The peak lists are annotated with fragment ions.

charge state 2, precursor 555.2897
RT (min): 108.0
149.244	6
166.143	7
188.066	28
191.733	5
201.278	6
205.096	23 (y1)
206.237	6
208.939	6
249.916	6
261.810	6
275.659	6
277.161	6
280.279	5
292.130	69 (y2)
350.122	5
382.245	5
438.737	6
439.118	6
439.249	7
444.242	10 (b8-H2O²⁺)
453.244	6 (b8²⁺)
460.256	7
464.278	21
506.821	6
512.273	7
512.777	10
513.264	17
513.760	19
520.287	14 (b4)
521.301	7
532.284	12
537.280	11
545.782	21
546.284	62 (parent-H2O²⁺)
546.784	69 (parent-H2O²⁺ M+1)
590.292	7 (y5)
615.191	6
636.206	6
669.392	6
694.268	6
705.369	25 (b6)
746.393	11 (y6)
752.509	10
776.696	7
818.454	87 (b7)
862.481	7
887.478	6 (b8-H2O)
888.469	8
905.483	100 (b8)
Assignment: YSIRGQLSW
Match confidence: 99%
Mods: none
Monoisotopic mass: 1108.5665 Da
Error: -1.5 ppm
Bond coverage: 5 of 8
Protein: SWI/SNF-related matrix-associated actin-dependent regulator of chromatin subfamily B member 1 (SMARCB1, Q12824)
Location: 313-321
Taxon: Homo sapiens
Neutral mass: 1108.565 Da
Order not shown by the fragments: Y1-I3, G5-Q6

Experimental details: Derived from Homo sapiens. Sample details: material: peripheral blood mononuclear cells; clinical group: acute myeloid leukemia; extract: HLA-bound peptides (immunoprecipitation). There was no protease digestion in this experiment. Fragmentation = CID.